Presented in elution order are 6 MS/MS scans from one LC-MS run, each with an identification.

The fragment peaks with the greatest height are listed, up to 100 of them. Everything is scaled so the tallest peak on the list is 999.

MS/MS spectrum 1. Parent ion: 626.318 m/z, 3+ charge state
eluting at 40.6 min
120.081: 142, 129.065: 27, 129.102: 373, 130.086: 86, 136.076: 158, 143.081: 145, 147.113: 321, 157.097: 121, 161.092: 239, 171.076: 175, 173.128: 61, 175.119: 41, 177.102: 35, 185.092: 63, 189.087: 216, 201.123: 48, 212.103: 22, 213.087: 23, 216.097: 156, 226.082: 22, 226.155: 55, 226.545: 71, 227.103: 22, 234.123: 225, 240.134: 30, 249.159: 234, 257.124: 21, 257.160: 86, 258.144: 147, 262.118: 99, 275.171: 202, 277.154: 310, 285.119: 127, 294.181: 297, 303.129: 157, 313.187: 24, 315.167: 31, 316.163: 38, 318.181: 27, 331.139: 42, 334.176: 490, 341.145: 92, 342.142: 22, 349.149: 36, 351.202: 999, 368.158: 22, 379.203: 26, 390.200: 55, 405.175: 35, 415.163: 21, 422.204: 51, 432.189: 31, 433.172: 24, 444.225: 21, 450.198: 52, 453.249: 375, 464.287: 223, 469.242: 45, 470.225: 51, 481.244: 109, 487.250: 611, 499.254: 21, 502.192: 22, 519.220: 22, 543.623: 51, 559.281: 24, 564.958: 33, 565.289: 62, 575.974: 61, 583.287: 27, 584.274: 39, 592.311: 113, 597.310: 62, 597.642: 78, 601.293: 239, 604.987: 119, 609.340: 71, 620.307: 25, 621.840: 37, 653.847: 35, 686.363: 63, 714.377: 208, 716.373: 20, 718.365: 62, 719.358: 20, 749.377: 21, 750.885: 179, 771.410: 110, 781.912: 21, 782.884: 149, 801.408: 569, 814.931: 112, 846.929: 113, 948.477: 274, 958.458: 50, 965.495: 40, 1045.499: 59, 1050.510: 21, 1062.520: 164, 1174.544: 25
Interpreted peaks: {"175.119": "y1 +R", "653.847": "y11²⁺", "718.365": "y12²⁺ +E", "782.884": "y13²⁺ +E", "846.929": "y14²⁺ +K", "564.958": "y14³⁺", "597.310": "y15³⁺ +P", "185.092": "b2 +SP", "313.187": "b3 +K", "157.097": "b3²⁺", "621.840": "y11-CH4SO²⁺", "686.363": "y12-CH4SO²⁺", "750.885": "y13-CH4SO²⁺", "814.931": "y14-CH4SO²⁺", "604.987": "parent-CH4SO³⁺", "565.289": "y14³⁺ 13C", "597.642": "y15³⁺ 13C"}
Putative peptide: SPKEEAAERLETM[Oxidation]LTR [90%]
Modified residues: oxidation on M13
Order not shown by the fragments: A6-T15
Likely interfering peptide: STNFSLNPDQK/2 at m/z 625.80, with y1 147.113, b2 189.087, y2 275.171, b3 303.129, y3 390.200, b4 450.198, y4 487.250, y5 601.293, y6 714.377, y7 801.408, y8 948.477, y9 1062.520

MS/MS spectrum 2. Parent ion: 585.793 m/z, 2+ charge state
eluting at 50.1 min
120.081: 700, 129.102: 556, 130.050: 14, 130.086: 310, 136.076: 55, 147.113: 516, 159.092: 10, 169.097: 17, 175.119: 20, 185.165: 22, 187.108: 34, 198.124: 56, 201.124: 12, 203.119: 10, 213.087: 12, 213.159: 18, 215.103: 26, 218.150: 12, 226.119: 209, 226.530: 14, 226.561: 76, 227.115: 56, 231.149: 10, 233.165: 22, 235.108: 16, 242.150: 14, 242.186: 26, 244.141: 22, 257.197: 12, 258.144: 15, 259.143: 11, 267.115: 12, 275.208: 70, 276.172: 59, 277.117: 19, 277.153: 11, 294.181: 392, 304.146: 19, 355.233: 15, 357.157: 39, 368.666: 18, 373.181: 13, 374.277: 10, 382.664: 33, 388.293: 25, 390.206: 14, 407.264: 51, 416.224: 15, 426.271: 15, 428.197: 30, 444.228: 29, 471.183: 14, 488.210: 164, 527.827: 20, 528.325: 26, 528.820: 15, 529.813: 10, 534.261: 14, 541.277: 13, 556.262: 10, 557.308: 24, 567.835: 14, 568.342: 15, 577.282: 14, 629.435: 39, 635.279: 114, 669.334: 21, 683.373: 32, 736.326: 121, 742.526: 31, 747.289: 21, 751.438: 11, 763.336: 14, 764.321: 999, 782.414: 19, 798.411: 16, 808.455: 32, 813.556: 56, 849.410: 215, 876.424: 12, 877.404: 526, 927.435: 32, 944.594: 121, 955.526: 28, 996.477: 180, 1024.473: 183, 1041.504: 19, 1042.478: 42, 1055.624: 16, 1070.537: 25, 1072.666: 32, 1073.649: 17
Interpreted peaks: {"147.113": "y1 +K", "294.181": "y2 +F", "407.264": "y3 +I", "683.373": "y5 +FE", "798.411": "y6 +D", "244.141": "b2 +SR", "373.181": "b3 +E", "488.210": "b4 +D", "635.279": "b5 +F", "764.321": "b6 +E", "382.664": "b6²⁺", "877.404": "b7 +I", "1024.473": "b8 +F", "129.102": "y1-H2O", "130.086": "y1-NH3", "276.172": "y2-H2O", "277.153": "y2-NH3", "227.115": "b2-NH3", "471.183": "b4-NH3", "747.289": "b6-NH3", "736.326": "a6", "849.410": "a7", "996.477": "a8", "577.282": "parent-NH3²⁺", "277.117": "int FE", "120.081": "F immonium"}
Putative peptide: SREDFEIFK [99%]
Modified residues: none
Order not shown by the fragments: S1-R2

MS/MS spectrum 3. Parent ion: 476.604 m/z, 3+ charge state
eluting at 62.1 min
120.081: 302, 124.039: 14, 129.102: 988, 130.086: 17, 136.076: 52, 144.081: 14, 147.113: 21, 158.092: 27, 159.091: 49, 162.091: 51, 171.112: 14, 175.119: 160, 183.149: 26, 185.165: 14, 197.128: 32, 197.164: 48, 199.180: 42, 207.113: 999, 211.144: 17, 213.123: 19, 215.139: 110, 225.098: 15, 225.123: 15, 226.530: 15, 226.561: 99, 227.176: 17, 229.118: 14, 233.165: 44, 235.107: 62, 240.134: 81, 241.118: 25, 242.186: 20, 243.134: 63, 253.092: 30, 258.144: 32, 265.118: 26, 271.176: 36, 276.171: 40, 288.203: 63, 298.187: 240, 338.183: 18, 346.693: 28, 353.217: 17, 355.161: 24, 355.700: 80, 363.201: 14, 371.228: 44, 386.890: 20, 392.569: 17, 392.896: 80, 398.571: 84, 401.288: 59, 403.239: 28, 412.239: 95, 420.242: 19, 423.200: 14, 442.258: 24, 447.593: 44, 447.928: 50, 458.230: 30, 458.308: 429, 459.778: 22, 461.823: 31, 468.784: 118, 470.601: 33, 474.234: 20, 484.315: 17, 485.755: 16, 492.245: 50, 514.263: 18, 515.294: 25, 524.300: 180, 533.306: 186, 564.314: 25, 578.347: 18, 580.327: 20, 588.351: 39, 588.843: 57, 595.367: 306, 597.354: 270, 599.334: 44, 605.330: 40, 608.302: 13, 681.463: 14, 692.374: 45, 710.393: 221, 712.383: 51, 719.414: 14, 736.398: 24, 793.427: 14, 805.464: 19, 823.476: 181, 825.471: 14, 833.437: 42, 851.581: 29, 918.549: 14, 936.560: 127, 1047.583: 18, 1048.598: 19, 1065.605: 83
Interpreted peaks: {"175.119": "y1 +R", "288.203": "y2 +L", "401.288": "y3 +I", "458.308": "y4 +G", "595.367": "y5 +H", "298.187": "y5²⁺", "710.393": "y6 +D", "355.700": "y6²⁺", "823.476": "y7 +L", "412.239": "y7²⁺", "936.560": "y8 +L", "468.784": "y8²⁺", "1065.605": "y9 +E", "533.306": "y9²⁺", "597.354": "y10²⁺ +K", "398.571": "y10³⁺", "447.593": "y11³⁺ +F", "235.107": "b2 +SF", "363.201": "b3 +K", "492.245": "b4 +E", "605.330": "b5 +L", "833.437": "b7 +LD", "485.755": "b8²⁺ +H", "514.263": "b9²⁺ +G", "158.092": "y1-NH3", "271.176": "y2-NH3", "346.693": "y6-H2O²⁺", "805.464": "y7-H2O", "403.239": "y7-H2O²⁺", "918.549": "y8-H2O", "459.778": "y8-H2O²⁺", "524.300": "y9-H2O²⁺", "588.351": "y10-H2O²⁺", "588.843": "y10-NH3²⁺", "474.234": "b4-H2O", "207.113": "a2", "470.601": "parent-H2O³⁺", "171.112": "int GI", "199.180": "int LL-CO", "215.139": "int EL-CO", "225.098": "int DH-CO", "225.123": "int EL-H2O", "227.176": "int LL", "229.118": "int LD", "240.134": "int KE-H2O", "243.134": "int EL", "253.092": "int DH", "258.144": "int KE", "276.171": "int FK", "353.217": "int KEL-H2O", "371.228": "int KEL", "423.200": "int LDHG", "484.315": "int KELL", "120.081": "F immonium", "447.928": "y11³⁺ 13C"}
Putative peptide: SFKELLDHGILR [99%]
Modified residues: none
Order not shown by the fragments: none

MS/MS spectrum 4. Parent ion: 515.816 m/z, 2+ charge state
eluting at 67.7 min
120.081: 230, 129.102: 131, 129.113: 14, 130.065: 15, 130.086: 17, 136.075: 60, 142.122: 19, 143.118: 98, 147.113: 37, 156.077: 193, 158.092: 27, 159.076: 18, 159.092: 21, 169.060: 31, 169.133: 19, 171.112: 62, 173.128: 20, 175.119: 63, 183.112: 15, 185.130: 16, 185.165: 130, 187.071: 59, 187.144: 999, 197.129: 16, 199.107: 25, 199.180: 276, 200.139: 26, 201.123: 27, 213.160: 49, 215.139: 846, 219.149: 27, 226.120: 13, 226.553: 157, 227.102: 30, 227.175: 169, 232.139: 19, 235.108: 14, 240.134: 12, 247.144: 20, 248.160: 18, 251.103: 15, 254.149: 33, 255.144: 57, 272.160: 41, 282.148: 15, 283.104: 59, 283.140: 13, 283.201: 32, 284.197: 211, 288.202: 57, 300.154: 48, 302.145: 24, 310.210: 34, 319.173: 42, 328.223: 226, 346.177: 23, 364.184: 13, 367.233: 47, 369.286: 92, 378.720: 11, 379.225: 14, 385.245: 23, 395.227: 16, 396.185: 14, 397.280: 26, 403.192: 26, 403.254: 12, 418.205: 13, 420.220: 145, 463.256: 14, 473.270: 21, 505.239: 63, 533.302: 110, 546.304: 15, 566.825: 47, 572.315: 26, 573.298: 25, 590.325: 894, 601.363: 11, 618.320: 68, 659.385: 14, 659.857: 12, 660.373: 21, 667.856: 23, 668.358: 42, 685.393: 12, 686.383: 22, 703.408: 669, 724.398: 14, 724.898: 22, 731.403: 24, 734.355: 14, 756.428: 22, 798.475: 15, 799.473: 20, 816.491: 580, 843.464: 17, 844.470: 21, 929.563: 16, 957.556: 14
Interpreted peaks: {"175.119": "y1 +R", "232.139": "y2 +G", "319.173": "y3 +S", "420.220": "y4 +T", "533.302": "y5 +L", "590.325": "y6 +G", "703.408": "y7 +L", "816.491": "y8 +L", "215.139": "b2 +TL", "328.223": "b3 +L", "158.092": "y1-NH3", "302.145": "y3-NH3", "403.192": "y4-NH3", "572.315": "y6-H2O", "573.298": "y6-NH3", "685.393": "y7-H2O", "686.383": "y7-NH3", "798.475": "y8-H2O", "799.473": "y8-NH3", "197.129": "b2-H2O", "310.210": "b3-H2O", "187.144": "a2", "143.118": "int LG-CO", "171.112": "int LG", "199.180": "int LL-CO", "227.175": "int LL", "254.149": "int GLT-H2O", "272.160": "int GLT", "284.197": "int LLG", "385.245": "int LGLT", "397.280": "int LLLG", "129.113": "R immonium"}
Putative peptide: TLLLGLTSGR [99%]
Modified residues: none
Order not shown by the fragments: T1-L2

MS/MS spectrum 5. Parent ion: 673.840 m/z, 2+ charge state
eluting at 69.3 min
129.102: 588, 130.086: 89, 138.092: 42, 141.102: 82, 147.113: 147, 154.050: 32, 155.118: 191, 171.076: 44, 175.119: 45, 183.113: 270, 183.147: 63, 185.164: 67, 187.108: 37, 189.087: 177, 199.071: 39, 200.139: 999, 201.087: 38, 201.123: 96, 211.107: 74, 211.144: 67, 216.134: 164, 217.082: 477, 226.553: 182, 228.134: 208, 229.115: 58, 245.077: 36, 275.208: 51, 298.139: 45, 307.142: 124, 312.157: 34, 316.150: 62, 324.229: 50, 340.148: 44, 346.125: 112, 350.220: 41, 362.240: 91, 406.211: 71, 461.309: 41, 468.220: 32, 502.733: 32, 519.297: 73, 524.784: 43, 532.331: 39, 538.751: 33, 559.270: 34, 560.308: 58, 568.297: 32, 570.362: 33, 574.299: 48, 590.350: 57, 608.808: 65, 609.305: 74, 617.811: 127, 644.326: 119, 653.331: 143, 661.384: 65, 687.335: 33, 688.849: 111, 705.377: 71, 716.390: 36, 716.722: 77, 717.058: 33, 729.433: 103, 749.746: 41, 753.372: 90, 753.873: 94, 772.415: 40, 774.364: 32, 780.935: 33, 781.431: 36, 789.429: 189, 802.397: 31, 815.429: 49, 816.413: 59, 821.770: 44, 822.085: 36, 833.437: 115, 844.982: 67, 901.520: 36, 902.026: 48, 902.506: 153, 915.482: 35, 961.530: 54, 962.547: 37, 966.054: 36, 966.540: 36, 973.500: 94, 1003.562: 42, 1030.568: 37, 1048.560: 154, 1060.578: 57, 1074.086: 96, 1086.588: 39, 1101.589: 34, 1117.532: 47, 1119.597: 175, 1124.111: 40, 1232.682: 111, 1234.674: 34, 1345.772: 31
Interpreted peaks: {"175.119": "y1 +R", "532.331": "y4 +LML", "789.429": "y6 +QE", "902.506": "y7 +I", "1003.562": "y8 +T", "1060.578": "y9 +G", "772.415": "y6-NH3"}
Putative peptide: GDNGTIQELMLR [90%]
Modified residues: none
Order not shown by the fragments: G1-N3, Q7-E8, L9-L11

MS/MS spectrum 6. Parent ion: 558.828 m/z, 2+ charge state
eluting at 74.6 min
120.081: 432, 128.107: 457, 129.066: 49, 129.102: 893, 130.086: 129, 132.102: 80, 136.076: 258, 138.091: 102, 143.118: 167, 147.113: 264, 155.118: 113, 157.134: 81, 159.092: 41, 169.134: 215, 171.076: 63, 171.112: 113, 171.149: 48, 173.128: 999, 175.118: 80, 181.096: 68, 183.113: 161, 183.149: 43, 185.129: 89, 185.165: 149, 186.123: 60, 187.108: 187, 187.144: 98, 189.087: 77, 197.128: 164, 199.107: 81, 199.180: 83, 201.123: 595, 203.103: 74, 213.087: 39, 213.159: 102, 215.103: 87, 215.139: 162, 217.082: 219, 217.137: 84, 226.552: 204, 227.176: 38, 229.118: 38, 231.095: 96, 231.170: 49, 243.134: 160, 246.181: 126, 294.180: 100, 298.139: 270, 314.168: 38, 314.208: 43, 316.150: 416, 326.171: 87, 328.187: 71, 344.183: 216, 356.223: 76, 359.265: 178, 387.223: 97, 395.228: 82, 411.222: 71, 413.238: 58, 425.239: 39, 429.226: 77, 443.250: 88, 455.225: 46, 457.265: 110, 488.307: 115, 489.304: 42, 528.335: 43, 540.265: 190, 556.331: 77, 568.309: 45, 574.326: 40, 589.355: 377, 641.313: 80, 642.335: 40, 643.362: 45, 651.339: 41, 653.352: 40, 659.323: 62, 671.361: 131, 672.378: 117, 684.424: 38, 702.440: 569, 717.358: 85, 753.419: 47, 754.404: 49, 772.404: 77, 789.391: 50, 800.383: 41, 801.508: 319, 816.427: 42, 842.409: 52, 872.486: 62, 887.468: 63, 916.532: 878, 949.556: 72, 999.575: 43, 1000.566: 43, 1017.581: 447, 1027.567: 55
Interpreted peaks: {"147.113": "y1 +K", "246.181": "y2 +V", "801.508": "y7", "229.118": "b2 +DI", "316.150": "b3 +S", "429.226": "b4 +L", "643.362": "b6 +TL", "129.102": "y1-H2O", "130.086": "y1-NH3", "344.183": "y3-NH3", "457.265": "y4-NH3", "298.139": "b3-H2O", "411.222": "b4-H2O", "201.123": "a2"}
Putative peptide: DISLTLLDVK [98%]
Modified residues: none
Order not shown by the fragments: D1-I2, T5-L6, L7-D8

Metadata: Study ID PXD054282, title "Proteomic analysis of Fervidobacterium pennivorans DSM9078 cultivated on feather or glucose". The sample was prepared from Fervidobacterium pennivorans DSM 9078. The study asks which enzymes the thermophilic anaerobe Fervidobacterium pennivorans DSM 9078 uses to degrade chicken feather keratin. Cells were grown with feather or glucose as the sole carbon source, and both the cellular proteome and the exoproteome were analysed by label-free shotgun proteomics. The sample: strain: DSM 9078; genome: CP003260. The peptides come from proteins digested with trypsin. Instrument for these spectra: Orbitrap Exploris 480.